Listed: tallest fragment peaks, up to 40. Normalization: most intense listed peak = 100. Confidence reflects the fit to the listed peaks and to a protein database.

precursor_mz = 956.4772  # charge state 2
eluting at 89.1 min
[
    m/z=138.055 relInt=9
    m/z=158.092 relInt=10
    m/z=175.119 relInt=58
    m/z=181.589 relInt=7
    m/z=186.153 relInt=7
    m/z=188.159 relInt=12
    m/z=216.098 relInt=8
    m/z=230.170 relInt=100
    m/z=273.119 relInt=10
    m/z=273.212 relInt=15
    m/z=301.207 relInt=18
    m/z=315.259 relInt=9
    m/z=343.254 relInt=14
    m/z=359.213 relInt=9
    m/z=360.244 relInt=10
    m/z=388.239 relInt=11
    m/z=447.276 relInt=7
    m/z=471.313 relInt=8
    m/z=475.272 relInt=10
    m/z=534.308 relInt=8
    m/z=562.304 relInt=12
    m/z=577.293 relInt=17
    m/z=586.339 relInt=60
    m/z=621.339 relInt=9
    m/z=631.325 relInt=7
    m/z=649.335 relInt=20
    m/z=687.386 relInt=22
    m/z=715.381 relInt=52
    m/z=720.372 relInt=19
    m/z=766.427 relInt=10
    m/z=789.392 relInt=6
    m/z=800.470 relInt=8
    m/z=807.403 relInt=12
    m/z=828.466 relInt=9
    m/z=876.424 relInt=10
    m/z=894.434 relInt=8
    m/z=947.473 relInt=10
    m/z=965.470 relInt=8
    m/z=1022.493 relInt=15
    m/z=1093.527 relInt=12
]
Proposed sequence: [TMT6plex]-ASSSSASSAGALESSLDR
Confidence: near certain, 99%
Not ruled out: none
Modified residues: a TMT 6/10/11-plex tag on the N-terminus
Molecular formula: C73[13C]4H131N22[15N]O33
Calculated mass: 1910.9384 Da
Error: +0.7 ppm
Backbone bonds with an ion: 13 of 17
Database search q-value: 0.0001
Neutral mass: 1910.940 Da
Residues the ladder does not order: L12-E13, S14-D17
Assignments:
[
    m/z=138.055 relInt=9 ion=?
    m/z=158.092 relInt=10 ion=y1-NH3
    m/z=175.119 relInt=58 ion=y1
    m/z=181.589 relInt=7 ion=?
    m/z=186.153 relInt=7 ion=?
    m/z=188.159 relInt=12 ion=?
    m/z=216.098 relInt=8 ion=SAG internal
    m/z=230.170 relInt=100 ion=tag ion
    m/z=273.119 relInt=10 ion=y2-NH3
    m/z=273.212 relInt=15 ion=a1
    m/z=301.207 relInt=18 ion=b1
    m/z=315.259 relInt=9 ion=?
    m/z=343.254 relInt=14 ion=?
    m/z=359.213 relInt=9 ion=?
    m/z=360.244 relInt=10 ion=a2
    m/z=388.239 relInt=11 ion=b2
    m/z=447.276 relInt=7 ion=a3
    m/z=471.313 relInt=8 ion=?
    m/z=475.272 relInt=10 ion=b3
    m/z=534.308 relInt=8 ion=a4
    m/z=562.304 relInt=12 ion=b4
    m/z=577.293 relInt=17 ion=y5
    m/z=586.339 relInt=60 ion=?
    m/z=621.339 relInt=9 ion=a5
    m/z=631.325 relInt=7 ion=b5-H2O
    m/z=649.335 relInt=20 ion=b5
    m/z=687.386 relInt=22 ion=?
    m/z=715.381 relInt=52 ion=?
    m/z=720.372 relInt=19 ion=b6
    m/z=766.427 relInt=10 ion=?
    m/z=789.392 relInt=6 ion=b7-H2O
    m/z=800.470 relInt=8 ion=?
    m/z=807.403 relInt=12 ion=b7
    m/z=828.466 relInt=9 ion=?
    m/z=876.424 relInt=10 ion=b8-H2O
    m/z=894.434 relInt=8 ion=b8
    m/z=947.473 relInt=10 ion=y9
    m/z=965.470 relInt=8 ion=b9
    m/z=1022.493 relInt=15 ion=b10
    m/z=1093.527 relInt=12 ion=b11
]

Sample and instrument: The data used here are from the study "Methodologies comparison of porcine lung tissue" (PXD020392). The sample was sourced from Sus scrofa domesticus. Sample conditions: material: lung tissue; tmt mix: control and hydrogen sulfide inhalation lung samples; fraction: fraction 4. Protein digestion was performed with trypsin. Acquisition: HCD on Orbitrap Fusion Lumos.